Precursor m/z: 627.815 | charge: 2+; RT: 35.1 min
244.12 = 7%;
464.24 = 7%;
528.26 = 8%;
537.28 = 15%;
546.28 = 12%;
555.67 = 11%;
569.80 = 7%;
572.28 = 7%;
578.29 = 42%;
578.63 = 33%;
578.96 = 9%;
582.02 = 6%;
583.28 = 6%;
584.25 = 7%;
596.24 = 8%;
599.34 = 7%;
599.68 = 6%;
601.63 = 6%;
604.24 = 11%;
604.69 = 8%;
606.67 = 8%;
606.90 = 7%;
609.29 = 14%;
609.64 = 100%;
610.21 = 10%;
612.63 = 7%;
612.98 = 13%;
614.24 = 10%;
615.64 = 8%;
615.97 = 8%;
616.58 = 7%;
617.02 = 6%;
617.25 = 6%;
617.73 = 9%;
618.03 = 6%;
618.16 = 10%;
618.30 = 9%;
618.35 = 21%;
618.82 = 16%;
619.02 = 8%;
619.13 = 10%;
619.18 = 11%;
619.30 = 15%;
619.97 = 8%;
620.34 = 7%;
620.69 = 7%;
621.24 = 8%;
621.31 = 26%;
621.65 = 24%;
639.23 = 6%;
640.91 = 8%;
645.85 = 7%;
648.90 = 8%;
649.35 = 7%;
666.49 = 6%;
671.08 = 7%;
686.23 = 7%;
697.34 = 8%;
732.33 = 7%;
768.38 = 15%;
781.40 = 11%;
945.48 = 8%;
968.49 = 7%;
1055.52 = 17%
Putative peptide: AQSSIALHHQY
Estimated confidence: almost certain
PTMs: none
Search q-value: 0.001
Measured neutral mass: 1253.615 Da
Stretches of unproven order: A1-Q2, S4-I5
Labelled peaks: 464.24 is b9-H2O++; 528.26 is y9++; 537.28 is b10++; 583.28 is y10-H2O++; 584.25 is y4; 619.30 is prec-NH3++; 697.34 is y5; 768.38 is y6; 945.48 is b9; 968.49 is y8; 1055.52 is y9

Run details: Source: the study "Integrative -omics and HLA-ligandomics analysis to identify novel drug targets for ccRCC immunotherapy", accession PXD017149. Organism: Homo sapiens. Sample details: material: tumor tissue; clinical group: clear cell renal cell carcinoma; extract: HLA class I peptides (W6/32 immunoprecipitation). The peptides were measured without protease digestion. Spectra were acquired by CID fragmentation; the instrument was LTQ Orbitrap.